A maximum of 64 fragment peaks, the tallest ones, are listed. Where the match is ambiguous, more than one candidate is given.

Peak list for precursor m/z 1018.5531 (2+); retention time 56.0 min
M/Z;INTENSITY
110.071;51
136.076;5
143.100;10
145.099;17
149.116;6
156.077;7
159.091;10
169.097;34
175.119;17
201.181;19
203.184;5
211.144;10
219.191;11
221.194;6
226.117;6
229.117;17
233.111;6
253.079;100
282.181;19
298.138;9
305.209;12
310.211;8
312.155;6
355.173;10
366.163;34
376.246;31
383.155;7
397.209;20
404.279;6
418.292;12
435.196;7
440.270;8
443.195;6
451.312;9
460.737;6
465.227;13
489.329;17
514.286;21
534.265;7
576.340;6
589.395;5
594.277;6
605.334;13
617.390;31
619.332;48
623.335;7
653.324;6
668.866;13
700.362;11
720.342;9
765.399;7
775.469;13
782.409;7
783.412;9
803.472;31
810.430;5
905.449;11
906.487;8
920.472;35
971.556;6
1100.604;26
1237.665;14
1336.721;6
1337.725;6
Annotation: 233.111 y2 +DV | 514.286 y5 +PAL | 700.362 y6 +W | 376.246 b1 +[+304.2054]-A | 489.329 b2 +L | 617.390 b3 +Q | 803.472 b4 +W | 971.556 b6 +PA | 1100.604 b7 +E | 1237.665 b8 +H | 619.332 b8 2+ | 1336.721 b9 +V | 668.866 b9 2+ | 810.430 b11 2+ +WP | 589.395 a3 | 775.469 a4 | 282.181 internal PAL | 298.138 internal PAE | 355.173 internal WPA | 397.209 internal PALD | 435.196 internal PAEH | 534.265 internal PAEHV | 720.342 internal PAEHVW | 110.071 immonium H | 159.091 immonium W | 305.209 tag ion | 1337.725 b9 iso1
Call: [+304.2054]-ALQWPAEHVWPALDV (very high)
Modified residues: an iTRAQ 8-plex tag on the N-terminus
Chemical formula: C90[13C]7H142N23[15N]O24
Calculated mass: 2035.0834 Da
Backbone bonds with an ion: 11 of 14
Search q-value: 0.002
Organism: Penaeus vannamei
Cleavage: one end was not made by the enzyme

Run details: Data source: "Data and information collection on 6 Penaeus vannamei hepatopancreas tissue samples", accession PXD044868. Sample organism: Penaeus vannamei. Recorded for this sample: material: hepatopancreas; treatment: white spot syndrome virus infection; time: 12 h post infection. The digestion used trypsin. MS used: Q Exactive HF.